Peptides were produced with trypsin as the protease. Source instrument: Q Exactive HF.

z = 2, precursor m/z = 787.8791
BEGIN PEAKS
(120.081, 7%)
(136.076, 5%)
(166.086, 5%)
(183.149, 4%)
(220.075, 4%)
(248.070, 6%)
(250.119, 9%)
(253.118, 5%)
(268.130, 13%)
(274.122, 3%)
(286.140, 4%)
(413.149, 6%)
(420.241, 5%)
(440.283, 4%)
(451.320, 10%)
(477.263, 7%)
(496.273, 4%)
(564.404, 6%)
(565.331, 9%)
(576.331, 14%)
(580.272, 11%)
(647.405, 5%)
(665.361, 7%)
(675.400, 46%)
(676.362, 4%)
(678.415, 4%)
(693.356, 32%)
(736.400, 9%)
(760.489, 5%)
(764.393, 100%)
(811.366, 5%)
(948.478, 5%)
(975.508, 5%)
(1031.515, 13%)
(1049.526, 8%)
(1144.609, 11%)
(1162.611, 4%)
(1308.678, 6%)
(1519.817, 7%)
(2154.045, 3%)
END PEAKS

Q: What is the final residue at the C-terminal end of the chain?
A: Phenylalanine (F)

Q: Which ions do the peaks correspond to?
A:
120.081 → imm F
166.086 → y1
220.075 → int C(+57.02)S-CO
248.070 → int C(+57.02)S
253.118 → y2
268.130 → int PST-H2O
274.122 → int C(+57.02)L
286.140 → int PST
413.149 → y3
420.241 → b1
580.272 → b2
665.361 → a3
693.356 → b3
736.400 → a4
764.393 → b4
811.366 → y7
948.478 → b6
1031.515 → b7-H2O
1049.526 → b7
1144.609 → b8-H2O
1162.611 → b8

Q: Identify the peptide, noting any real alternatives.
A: (+304.21)-DC(+57.02)LAPSTLC(+57.02)SF (confidence 99%)